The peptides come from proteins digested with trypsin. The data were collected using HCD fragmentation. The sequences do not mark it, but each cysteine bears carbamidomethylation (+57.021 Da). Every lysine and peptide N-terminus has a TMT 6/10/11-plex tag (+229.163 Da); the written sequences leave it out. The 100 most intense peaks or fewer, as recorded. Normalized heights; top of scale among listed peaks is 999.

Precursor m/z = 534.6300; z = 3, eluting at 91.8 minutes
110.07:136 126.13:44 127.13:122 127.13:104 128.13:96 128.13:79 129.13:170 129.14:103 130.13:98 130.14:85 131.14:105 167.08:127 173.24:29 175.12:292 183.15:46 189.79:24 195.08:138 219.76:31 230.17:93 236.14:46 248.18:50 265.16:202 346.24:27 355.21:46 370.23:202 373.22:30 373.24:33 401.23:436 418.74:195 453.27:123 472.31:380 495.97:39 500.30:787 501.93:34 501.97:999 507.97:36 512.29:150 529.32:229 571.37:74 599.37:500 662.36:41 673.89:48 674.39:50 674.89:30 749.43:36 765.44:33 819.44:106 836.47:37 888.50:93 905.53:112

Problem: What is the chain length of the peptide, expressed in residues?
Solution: Peptide length = 12 residues.

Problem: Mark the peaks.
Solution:
501.97: prec-H3PO4^3
500.30: b3
599.37: b4
401.23: b2
472.31: a3
175.12: y1
529.32: y4
265.16: y4^2
370.23: y6^2
129.13: tag reporter
512.29: y4-NH3
453.27: y8-H3PO4^2
127.13: tag reporter
905.53: y8-H3PO4
131.14: tag reporter
127.13: tag reporter
129.14: tag reporter
130.13: tag reporter
128.13: tag reporter
230.17: tag ion
130.14: tag reporter
128.13: tag reporter
571.37: a4
355.21: internal PTR
126.13: tag reporter
373.24: a2
765.44: b6-H3PO4

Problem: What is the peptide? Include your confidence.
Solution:
- GNVVPS[Phospho]PLPTRR (99%)

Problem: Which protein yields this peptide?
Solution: Calcium-regulated heat stable protein 1 (Carhsp1, Q9CR86), residues 37 to 48.